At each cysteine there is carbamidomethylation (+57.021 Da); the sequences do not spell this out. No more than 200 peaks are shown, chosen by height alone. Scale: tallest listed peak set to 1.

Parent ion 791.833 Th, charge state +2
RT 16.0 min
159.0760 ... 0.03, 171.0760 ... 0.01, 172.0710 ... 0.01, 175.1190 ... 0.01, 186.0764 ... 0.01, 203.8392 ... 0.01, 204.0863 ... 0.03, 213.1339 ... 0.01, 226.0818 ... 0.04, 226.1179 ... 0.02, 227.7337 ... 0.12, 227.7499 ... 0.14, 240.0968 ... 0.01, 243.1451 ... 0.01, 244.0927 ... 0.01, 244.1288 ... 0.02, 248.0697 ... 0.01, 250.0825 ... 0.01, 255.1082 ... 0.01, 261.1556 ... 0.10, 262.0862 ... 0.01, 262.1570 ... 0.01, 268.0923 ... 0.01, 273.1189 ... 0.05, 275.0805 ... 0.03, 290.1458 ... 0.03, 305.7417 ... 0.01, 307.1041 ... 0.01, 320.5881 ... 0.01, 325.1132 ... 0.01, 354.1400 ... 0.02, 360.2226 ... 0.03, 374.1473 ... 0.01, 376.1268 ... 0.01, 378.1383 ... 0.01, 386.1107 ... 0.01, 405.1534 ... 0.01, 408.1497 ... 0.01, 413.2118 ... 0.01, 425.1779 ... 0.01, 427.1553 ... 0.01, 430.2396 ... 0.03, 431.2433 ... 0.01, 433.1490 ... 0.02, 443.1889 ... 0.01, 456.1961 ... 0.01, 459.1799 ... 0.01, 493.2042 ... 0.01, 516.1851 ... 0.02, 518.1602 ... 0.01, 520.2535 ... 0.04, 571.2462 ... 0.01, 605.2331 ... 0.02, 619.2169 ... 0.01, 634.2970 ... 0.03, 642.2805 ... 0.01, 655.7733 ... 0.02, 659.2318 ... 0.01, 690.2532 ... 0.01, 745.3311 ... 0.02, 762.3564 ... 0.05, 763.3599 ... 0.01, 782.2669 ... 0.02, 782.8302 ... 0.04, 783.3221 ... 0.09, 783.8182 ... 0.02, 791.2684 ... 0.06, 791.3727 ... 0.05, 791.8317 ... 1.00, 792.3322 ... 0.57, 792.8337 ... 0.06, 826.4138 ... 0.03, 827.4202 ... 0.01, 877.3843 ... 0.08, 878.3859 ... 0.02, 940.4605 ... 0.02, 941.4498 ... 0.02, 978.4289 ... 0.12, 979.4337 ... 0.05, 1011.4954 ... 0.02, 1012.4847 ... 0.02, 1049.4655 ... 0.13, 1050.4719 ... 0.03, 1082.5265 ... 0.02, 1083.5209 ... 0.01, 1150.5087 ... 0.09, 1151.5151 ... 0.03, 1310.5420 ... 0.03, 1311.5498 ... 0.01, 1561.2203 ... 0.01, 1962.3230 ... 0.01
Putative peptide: TGNCTATDQNCVNK (0.99)
Elemental formula: C59H99N21O26S2
Intensity explained: 74%
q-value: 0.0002
Precursor neutral mass: 1581.651 Da
Residues the ladder does not order: T1-G2, N13-K14
Fragment ions:
159.0760 → b2
172.0710 → internal-GN
243.1451 → y2-H2O
244.0927 → internal-DQ
244.1288 → y2-NH3
255.1082 → b3-H2O
261.1556 → y2
262.0862 → internal-CT
262.1570 → y2 isotope
273.1189 → b3
275.0805 → internal-NC
360.2226 → y3
374.1473 → internal-NCV
376.1268 → internal-NCT
405.1534 → a4
433.1490 → b4
459.1799 → internal-TDQN
516.1851 → b5-H2O
520.2535 → y4
605.2331 → b6
634.2970 → y5
655.7733 → y11++
745.3311 → y6-NH3
762.3564 → y6
763.3599 → y6 isotope
782.8302 → p-H2O++
783.3221 → p-NH3++
783.8182 → p-NH3++ isotope
791.8317 → p++
792.3322 → p++ isotope
792.8337 → p++ 2nd isotope
877.3843 → y7
878.3859 → y7 isotope
978.4289 → y8
979.4337 → y8 isotope
1049.4655 → y9
1050.4719 → y9 isotope
1150.5087 → y10
1151.5151 → y10 isotope
1310.5420 → y11
1311.5498 → y11 isotope

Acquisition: Digestion was done with trypsin. These are HCD spectra.